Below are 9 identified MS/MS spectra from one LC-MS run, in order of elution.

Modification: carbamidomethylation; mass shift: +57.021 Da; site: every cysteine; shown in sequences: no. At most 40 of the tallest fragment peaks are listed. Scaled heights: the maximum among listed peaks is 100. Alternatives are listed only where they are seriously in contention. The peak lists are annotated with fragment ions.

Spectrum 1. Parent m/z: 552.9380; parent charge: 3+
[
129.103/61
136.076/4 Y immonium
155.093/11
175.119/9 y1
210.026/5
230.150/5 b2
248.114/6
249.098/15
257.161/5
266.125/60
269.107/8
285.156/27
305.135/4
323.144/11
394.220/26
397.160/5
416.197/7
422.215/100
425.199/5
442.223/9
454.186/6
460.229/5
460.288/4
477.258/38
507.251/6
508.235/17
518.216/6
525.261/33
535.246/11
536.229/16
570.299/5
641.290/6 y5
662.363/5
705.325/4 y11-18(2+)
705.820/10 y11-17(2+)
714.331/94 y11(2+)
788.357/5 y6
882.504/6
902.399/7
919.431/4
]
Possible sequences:
1. TKPREEQFN(deam)STYR (90%)
Chemical formula: C71H109N21O25

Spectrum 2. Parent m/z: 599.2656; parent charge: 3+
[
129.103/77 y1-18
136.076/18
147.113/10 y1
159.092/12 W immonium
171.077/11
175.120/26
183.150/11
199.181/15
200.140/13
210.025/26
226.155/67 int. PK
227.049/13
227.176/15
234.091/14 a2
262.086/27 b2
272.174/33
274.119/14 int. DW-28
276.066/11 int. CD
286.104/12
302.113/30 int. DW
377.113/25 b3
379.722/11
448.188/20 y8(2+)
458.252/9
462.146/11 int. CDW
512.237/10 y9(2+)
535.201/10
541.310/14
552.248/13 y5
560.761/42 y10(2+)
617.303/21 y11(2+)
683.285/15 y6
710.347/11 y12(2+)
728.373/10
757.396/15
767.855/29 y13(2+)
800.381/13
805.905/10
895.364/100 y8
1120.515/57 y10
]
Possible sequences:
1. TCDWLPKPN(deam)MSASCK (99%)
Chemical formula: C75H118N20O25S3

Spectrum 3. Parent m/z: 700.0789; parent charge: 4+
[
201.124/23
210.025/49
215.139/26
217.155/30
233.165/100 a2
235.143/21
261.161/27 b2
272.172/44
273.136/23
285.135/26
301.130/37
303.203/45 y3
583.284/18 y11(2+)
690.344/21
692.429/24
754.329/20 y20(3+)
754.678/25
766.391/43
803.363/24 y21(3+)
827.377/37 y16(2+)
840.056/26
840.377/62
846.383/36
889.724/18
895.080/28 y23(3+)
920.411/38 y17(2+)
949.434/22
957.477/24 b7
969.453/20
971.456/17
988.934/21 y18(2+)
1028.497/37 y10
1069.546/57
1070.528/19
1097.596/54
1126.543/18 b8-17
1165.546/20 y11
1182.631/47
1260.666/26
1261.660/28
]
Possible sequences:
1. LFQFHFHWGSTNEHGSEHTVDGVK isolated at M+1 (90%)
Chemical formula: C127H174N36O37

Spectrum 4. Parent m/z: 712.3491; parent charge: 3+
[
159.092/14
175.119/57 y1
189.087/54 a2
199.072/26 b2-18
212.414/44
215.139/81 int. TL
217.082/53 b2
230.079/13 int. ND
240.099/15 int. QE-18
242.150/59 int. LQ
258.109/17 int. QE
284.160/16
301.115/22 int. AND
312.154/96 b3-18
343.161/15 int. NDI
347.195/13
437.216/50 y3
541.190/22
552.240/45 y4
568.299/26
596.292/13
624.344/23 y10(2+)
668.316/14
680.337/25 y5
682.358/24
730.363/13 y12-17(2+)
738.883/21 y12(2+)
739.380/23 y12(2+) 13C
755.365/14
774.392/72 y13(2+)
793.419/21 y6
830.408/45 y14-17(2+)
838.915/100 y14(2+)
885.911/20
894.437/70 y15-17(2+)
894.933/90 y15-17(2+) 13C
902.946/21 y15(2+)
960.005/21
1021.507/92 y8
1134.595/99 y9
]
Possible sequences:
1. DTLQEANDILNNLKDFDR isolated at M+1 (85%)
Chemical formula: C90H144N26O34

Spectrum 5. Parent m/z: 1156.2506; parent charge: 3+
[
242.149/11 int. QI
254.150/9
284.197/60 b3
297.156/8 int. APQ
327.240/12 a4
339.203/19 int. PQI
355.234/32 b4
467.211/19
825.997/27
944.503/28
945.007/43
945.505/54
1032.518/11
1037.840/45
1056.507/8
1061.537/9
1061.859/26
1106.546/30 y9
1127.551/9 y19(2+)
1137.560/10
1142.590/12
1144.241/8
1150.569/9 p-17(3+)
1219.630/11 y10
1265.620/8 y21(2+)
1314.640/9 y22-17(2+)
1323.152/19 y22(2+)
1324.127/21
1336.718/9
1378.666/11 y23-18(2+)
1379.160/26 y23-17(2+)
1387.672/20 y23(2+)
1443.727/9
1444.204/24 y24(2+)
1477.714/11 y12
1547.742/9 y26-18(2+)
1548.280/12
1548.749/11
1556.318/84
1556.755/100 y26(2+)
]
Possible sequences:
1. LGLAPQIQ(deam)DLYGKVDFTEEEINNMKTELEK (85%)
Chemical formula: C153H244N36O53S

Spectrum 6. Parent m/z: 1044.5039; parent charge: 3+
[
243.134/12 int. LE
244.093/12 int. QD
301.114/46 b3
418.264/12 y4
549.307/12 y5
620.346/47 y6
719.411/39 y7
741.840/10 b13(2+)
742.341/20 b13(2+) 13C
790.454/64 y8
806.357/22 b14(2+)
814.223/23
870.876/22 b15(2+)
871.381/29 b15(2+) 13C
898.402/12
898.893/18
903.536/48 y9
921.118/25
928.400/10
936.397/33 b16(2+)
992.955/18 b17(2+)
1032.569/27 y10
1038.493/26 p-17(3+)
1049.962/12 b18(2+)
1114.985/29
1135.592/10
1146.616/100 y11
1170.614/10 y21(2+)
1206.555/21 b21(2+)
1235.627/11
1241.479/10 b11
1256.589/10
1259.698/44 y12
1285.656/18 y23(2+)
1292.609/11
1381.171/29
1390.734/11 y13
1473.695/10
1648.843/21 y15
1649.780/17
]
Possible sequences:
1. GQDMETEAHQNKLEEMINELAVAMTAVK isolated at M+1 (90%)
Chemical formula: C130H216N36O47S3

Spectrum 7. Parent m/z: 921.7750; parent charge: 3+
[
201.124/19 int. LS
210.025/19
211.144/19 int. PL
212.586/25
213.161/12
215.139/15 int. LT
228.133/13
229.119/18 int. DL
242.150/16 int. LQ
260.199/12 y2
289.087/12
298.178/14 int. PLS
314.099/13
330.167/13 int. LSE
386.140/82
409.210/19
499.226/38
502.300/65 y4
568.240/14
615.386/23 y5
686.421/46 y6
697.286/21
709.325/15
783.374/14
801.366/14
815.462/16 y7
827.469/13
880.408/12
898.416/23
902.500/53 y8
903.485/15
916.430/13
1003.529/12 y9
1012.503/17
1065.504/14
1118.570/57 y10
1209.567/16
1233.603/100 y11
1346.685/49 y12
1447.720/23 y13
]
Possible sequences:
1. (carb)-M(ox)DPLSELQDDLTLDDTSEALNQLK (90%)
Chemical formula: C114H187N29O48S

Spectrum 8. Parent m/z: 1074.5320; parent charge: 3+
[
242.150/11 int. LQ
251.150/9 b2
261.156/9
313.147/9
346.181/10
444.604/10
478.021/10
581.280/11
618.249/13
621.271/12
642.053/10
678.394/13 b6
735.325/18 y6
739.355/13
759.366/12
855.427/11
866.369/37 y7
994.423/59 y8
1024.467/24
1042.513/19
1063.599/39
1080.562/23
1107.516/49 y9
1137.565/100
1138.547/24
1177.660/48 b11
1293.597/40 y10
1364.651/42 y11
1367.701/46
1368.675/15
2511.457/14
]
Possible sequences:
1. LHNSLIASILDPYSNAFAWLQMETSNER isolated at M+1 (90%)
Chemical formula: C143H218N38O45S

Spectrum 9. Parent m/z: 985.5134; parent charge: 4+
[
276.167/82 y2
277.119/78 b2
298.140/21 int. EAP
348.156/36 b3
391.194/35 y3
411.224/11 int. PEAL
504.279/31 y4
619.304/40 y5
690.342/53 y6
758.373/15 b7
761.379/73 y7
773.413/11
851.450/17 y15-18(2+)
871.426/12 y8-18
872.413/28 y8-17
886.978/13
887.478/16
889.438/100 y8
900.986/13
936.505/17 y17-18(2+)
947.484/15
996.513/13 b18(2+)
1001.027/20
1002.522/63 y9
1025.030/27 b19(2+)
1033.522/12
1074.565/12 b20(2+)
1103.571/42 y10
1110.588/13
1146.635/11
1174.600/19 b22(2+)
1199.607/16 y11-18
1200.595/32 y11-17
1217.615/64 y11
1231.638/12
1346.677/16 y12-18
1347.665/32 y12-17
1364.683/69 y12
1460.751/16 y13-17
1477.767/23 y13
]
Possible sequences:
1. FEAPEALFQPHLINVEGVGVAELLFNTIQAADIDTR isolated at M+1 (90%)
Chemical formula: C179H277N45O55

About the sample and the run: Taxonomy: Homo sapiens. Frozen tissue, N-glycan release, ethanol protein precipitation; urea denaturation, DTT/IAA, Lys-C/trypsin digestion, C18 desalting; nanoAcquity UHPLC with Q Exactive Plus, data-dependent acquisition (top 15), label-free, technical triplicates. Sample conditions: material: lung tissue; clinical group: lung adenocarcinoma tumor; method: nanoLC-MS/MS, Q Exactive Plus, data-dependent, label-free. The proteins had been digested by trypsin. The data were collected using HCD fragmentation.